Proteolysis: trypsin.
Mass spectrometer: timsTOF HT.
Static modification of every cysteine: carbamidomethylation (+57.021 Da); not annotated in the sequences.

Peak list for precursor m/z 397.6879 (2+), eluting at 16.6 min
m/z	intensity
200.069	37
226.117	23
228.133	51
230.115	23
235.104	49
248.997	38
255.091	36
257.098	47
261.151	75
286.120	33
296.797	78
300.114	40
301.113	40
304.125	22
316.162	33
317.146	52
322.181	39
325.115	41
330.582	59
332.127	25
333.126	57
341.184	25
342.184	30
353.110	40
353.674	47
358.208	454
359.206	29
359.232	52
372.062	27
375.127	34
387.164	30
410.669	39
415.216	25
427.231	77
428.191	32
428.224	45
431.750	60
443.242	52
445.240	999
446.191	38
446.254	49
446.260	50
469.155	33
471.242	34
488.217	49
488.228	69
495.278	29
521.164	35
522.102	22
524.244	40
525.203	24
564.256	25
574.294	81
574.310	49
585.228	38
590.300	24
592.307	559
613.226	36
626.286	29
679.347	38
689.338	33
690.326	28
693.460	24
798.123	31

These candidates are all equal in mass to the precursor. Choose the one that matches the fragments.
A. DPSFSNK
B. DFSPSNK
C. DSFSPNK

Candidate C, DSFSPNK.

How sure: almost certain, 99%
Interpreted peaks:
261.151 y_2
358.208 y_3
445.240 y_4
592.307 y_5
679.347 y_6
341.184 y_3-NH3
427.231 y_4-H2O
574.294 y_5-H2O
332.127 b_3-H2O